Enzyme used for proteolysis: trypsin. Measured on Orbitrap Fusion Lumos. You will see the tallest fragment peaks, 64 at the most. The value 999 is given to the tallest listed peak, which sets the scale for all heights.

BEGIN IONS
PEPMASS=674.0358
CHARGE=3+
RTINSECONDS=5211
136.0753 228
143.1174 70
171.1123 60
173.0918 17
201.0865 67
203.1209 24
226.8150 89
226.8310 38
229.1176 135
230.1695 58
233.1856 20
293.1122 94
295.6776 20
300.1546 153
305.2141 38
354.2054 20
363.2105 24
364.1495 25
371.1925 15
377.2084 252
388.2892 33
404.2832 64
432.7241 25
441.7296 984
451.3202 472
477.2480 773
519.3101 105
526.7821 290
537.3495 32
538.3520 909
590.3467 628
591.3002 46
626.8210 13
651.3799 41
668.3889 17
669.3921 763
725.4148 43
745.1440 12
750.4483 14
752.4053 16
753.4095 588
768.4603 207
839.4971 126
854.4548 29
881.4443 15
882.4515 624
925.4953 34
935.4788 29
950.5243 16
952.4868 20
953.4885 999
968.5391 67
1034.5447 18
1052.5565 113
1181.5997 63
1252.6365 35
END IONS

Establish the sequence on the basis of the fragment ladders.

Precursor m/z 674.0358 at 3+ works out to 2019.086 Da neutral mass.

y series, C-terminal end first, starting from the mass of water plus a proton (19.018):
y1 451.3202: +432.3024 = K(+304.21)
y2 538.3520: +87.0318 = S
y3 669.3921: +131.0401 = M
y4 768.4603: +99.0682 = V
y5 839.4971: +71.0368 = A
y6 968.5391: +129.0420 = E
Final y -> MH+: 1051.55 = an unassigned stretch

Start at 1.007 (a proton) and follow the b series from the N-terminus:
b1 404.2832: +403.2759 = V with the terminal +304.21
b2 519.3101: +115.0269 = D
b3 590.3467: +71.0366 = A
b4 753.4095: +163.0628 = Y
b5 882.4515: +129.0420 = E
b6 953.4885: +71.0370 = A
b7 1052.5565: +99.0680 = V
b8 1181.5997: +129.0432 = E
b9 1252.6365: +71.0368 = A

The peptide assignment is (tmtpro)-VDAYEAVEAVMSK(tmtpro), for which the calculated mass is 2019.084 Da.

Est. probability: 99%
Peak annotations: b6+ (953.4885) | y2+ (538.3520) | y3+ (669.3921) | b3+ (590.3467) | b5+ (882.4515) | b4+ (753.4095) | y1+ (451.3202) | immonium Y (136.0753) | y4+ (768.4603) | int. EAV (300.1546) | int. VE (229.1176) | y5+ (839.4971) | b7+ (1052.5565) | b2+ (519.3101) | int. YE (293.1122) | int. AV-CO (143.1174) | int. EA (201.0865) | y6+ (968.5391) | b1+ (404.2832) | b8+ (1181.5997) | int. AV (171.1123) | a4+ (725.4148) | y3-H2O+ (651.3799) | intact tag (305.2141) | b9+ (1252.6365) | a6+ (925.4953) | a5+ (854.4548) | b6-H2O+ (935.4788) | int. AYE (364.1495) | b7-H2O+ (1034.5447) | int. EA-CO (173.0918) | y6-H2O+ (950.5243) | int. AVEA (371.1925) | y4-H2O+ (750.4483)